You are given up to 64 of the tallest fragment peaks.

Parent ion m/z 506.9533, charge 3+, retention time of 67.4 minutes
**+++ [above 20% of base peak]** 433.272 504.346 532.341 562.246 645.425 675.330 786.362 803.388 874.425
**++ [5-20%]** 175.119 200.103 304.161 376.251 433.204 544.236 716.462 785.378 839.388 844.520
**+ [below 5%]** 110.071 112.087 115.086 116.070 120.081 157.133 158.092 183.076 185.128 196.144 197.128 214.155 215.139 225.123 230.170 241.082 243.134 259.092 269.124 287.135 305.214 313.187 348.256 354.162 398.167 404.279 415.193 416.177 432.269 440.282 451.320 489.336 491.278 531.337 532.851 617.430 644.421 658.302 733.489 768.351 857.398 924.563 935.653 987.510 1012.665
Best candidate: (tmtpro)-AGVLAQLEEER
Probability: 99%
Explained intensity: 88%
Cleavages seen: 10 of 10
From protein: Myosin heavy chain 14 (Myh14, A0A8I6A9A3)
Neutral mass: 1517.838 Da
Order not fixed by the main ion series: none
Explained peaks:
- immonium R-NH3, 112.087
- int LA-CO, 157.133
- y(1)-NH3, 158.092
- y(1), 175.119
- int LA, 185.128
- int AQ, 200.103
- int LE-CO, 215.139
- int LE-H2O, 225.123
- int EE-H2O, 241.082
- int LE, 243.134
- int EE, 259.092
- y(2)-NH3, 287.135
- y(2), 304.161
- tag ion, 305.214
- int LAQ, 313.187
- a(1), 348.256
- b(1), 376.251
- y(3)-H2O, 415.193
- y(3)-NH3, 416.177
- y(3), 433.204
- b(2), 433.272
- a(3), 504.346
- b(3), 532.341
- y(4)-H2O, 544.236
- y(4), 562.246
- a(4), 617.430
- b(4), 645.425
- y(5)-NH3, 658.302
- y(5), 675.330
- b(5), 716.462
- y(6)-H2O, 785.378
- y(6)-NH3, 786.362
- y(6), 803.388
- b(6), 844.520
- y(7)-NH3, 857.398
- y(7), 874.425
- y(8), 987.510

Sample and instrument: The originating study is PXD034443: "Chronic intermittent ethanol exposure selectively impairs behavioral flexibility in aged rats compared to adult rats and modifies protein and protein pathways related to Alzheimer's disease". Origin (species): Rattus norvegicus. Experimental condition: material: hippocampus; time: aged (70 weeks old at start); tmt mix: ethanol gavage and water gavage rats; fraction: 19. Protease: trypsin. Tandem mass spectra were obtained on Q Exactive HF.